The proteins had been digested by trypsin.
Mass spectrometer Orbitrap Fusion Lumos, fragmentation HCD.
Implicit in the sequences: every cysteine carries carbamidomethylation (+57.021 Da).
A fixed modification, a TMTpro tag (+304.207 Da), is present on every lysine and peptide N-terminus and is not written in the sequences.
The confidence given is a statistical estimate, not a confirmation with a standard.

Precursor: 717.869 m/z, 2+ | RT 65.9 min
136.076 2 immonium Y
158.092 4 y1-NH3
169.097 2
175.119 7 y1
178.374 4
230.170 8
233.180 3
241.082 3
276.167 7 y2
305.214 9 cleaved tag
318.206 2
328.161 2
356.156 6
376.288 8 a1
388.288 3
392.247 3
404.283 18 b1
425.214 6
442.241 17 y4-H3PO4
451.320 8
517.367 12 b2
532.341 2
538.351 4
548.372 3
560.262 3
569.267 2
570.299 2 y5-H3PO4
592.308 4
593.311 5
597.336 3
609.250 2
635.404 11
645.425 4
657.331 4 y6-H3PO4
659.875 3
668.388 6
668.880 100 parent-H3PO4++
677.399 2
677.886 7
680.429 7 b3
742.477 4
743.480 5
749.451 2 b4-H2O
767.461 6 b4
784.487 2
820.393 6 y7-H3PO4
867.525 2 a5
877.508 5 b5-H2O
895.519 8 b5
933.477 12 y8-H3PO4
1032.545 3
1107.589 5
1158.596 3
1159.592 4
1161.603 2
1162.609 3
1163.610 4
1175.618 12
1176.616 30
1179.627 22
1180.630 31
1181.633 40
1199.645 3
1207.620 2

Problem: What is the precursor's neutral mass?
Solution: The calculation (m/z − 1.00728) × 2 returns 1433.723 Da.

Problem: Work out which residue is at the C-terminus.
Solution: Arginine, symbol R.

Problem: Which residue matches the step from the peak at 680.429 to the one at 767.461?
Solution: The gap is 87.032, which matches serine (S), residue mass 87.032.

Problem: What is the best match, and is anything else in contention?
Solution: VIYSQPS[Phospho]TR (98%)

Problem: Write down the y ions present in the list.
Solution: y1 and y2.

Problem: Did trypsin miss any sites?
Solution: No missed cleavages.

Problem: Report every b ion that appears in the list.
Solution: b1, b2, b3, b4 and b5.